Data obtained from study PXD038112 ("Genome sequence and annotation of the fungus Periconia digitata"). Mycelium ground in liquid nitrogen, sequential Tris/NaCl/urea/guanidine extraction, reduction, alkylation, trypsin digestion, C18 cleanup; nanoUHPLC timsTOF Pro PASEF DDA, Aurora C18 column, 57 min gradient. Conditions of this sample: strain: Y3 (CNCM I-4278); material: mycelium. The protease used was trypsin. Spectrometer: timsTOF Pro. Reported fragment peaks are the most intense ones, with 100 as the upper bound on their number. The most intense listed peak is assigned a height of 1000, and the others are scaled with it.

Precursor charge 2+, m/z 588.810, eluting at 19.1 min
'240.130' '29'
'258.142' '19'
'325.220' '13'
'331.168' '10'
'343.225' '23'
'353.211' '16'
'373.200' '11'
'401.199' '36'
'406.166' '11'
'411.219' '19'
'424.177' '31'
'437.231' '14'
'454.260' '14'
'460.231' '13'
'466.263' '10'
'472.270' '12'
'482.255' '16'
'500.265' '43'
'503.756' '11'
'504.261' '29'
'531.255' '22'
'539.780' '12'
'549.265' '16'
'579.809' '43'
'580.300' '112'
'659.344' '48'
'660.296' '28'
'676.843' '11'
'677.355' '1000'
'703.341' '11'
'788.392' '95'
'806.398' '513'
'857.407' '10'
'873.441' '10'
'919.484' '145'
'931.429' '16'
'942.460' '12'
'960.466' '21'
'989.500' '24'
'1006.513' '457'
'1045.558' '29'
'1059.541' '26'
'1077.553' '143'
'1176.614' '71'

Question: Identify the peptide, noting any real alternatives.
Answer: VASIEPGGTFAK 0.99

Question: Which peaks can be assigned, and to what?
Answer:
240.130	b3-H2O
258.142	b3
353.211	b4-H2O
401.199	int ASIE
466.263	y4
472.270	a5
482.255	b5-H2O
500.265	b5
503.756	y10^2
531.255	int PGGTFA
579.809	precursor-H2O^2
580.300	y6
659.344	y7-H2O
677.355	y7
788.392	y8-H2O
806.398	y8
919.484	y9
989.500	y10-NH3
1006.513	y10
1059.541	y11-H2O
1077.553	y11
1176.614	precursor

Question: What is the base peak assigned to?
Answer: At m/z 677.355 the ion is y7, which denotes the last 7 residues (PGGTFAK), charge 1+.

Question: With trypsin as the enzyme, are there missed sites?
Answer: No missed sites.